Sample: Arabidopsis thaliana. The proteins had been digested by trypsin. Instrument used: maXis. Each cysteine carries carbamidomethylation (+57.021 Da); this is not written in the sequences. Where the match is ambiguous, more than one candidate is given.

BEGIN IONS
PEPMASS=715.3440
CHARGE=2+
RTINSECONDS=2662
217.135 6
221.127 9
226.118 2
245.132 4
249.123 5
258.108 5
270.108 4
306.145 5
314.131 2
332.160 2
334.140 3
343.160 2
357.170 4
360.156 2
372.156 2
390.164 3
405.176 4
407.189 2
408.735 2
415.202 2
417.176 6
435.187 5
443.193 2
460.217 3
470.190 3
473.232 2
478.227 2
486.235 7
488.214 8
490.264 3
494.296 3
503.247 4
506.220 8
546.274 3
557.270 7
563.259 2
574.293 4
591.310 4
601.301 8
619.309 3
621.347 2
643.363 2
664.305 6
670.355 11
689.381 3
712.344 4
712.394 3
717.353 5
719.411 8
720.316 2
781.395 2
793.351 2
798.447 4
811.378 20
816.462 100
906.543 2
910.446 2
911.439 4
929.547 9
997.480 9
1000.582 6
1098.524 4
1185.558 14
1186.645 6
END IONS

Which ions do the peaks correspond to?
563.26: y4, 664.31: y5, 811.38: y6, 910.45: y7, 997.48: y8, 1098.52: y9, 1185.56: y10, 245.13: b2, 332.16: b3, 619.31: b6, 415.20: b4-18, 601.30: b6-18, 217.14: a2

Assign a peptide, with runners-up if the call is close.
1) MLSTSVFTECVR - near certain, 99%

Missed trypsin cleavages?
Zero missed sites.

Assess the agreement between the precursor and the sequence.
Theory gives m/z 715.3443; the error is then -0.5 ppm.

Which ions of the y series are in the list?
y4, y5, y6, y7, y8, y9 and y10.

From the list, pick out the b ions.
b2, b3 and b6.